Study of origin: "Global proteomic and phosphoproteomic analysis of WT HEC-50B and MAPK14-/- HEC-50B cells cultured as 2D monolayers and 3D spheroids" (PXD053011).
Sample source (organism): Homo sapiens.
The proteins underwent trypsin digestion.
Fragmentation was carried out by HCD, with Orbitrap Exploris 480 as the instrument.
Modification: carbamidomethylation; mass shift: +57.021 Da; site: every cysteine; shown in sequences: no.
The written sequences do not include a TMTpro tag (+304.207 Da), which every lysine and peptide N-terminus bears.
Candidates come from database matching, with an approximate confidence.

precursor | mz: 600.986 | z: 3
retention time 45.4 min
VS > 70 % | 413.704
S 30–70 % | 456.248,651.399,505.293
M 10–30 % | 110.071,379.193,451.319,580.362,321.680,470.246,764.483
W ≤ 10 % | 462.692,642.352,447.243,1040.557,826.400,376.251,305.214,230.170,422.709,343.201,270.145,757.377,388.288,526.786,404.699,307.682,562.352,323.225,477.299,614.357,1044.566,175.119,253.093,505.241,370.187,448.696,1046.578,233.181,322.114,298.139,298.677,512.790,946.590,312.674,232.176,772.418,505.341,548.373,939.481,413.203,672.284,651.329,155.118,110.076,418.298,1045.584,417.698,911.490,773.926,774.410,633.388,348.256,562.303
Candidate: AEHDS[Phospho]ILAEK
Confidence: 99%
Monoisotopic mass: 1799.9316 Da
Bond coverage: 9 of 9
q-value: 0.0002
From protein: Threonine--tRNA ligase 1, cytoplasmic (TARS1, P26639)
Location: 66-75
Organism: Homo sapiens
Neutral mass: 1799.936 Da
Order not fixed by the main ion series: none
Peak assignments: y_1 451.32, y_2 580.36, y_3 651.40, y_4 764.48, y_6 1044.57, b_1 376.25, b_2 505.29, b_3 642.35, b_3^2 321.68, b_4 757.38, b_4^2 379.19, b_5^2 462.69, y_2-H2O 562.35, y_3-H2O 633.39, y_6-H3PO4 946.59, b_3-H2O^2 312.67, b_4-H2O^2 370.19, b_5-H3PO4 826.40, b_5-H3PO4^2 413.70, b_6-H3PO4 939.48, b_6-H3PO4^2 470.25, b_7-H3PO4^2 526.79, b_8-H3PO4^2 562.30, a_1 348.26, a_2 477.30, a_3 614.36, int(HD) 253.09, H immonium 110.07, cleaved tag 305.21